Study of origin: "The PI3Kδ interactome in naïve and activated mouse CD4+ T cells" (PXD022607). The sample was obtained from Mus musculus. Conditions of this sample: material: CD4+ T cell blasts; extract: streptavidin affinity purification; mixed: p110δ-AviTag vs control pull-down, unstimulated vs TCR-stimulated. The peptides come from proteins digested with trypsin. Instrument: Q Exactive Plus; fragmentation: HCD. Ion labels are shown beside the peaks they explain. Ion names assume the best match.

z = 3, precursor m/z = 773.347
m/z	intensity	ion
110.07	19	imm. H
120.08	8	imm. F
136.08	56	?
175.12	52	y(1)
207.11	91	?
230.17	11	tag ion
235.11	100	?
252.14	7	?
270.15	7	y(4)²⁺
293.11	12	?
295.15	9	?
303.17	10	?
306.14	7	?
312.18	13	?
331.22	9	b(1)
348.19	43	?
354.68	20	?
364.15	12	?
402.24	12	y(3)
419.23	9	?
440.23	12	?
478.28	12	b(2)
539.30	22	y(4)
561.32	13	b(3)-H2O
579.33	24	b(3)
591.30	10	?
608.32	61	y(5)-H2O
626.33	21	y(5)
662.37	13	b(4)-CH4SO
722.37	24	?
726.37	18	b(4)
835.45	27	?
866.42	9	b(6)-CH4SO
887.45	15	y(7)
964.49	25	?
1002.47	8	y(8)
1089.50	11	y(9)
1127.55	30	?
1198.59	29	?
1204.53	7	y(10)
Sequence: (+229.16)-TFTM(+15.99)M(+15.99)GPSDSDNFSHNLR
Confidence: high
Modified residues: a TMT 6/10/11-plex tag on the N-terminus, oxidation on M4 and oxidation on M5; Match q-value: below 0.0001; Protein's organism: Mus musculus; Observed mass: 2317.019 Da; Order taken from the database: M5-S8, N12-F13, N16-L17